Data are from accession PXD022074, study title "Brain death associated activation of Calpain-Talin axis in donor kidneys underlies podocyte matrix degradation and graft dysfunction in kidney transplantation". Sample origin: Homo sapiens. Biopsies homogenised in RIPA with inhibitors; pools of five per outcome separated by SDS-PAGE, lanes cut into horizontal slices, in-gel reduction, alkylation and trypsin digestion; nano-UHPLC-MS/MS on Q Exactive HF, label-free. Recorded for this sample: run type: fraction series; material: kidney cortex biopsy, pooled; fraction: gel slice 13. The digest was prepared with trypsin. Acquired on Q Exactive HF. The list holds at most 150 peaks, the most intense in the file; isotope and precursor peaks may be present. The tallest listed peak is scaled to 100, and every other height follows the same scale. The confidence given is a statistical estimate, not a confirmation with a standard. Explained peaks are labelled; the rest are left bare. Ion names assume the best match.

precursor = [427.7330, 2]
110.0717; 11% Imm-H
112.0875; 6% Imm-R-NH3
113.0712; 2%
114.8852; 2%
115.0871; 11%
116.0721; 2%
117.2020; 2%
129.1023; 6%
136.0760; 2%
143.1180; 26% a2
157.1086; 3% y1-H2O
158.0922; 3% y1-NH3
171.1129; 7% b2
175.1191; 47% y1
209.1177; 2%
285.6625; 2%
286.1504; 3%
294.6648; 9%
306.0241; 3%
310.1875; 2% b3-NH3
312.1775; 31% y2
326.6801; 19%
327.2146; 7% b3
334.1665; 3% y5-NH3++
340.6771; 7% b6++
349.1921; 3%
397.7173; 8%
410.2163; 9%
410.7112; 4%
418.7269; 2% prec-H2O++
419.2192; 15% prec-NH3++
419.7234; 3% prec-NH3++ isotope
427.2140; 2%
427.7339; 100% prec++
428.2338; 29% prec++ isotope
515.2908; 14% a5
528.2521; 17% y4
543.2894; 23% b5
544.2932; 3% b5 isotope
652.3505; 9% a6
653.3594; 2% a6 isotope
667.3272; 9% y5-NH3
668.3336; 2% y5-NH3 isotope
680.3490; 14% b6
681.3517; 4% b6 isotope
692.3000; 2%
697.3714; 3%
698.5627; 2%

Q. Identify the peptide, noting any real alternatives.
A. GLRSEHR
Confidence: fairly high, 90%
Competing matches: n/a

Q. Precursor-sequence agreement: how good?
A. m/z (calc) = 427.7332; error = -0.5 ppm.

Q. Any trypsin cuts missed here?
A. Number missed: 1, directly after R3.

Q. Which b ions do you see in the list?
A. b2, b3, b5 and b6.

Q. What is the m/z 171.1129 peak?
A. The peak at m/z 171.1129 is b2: the first 2 residues (GL), charge 1+.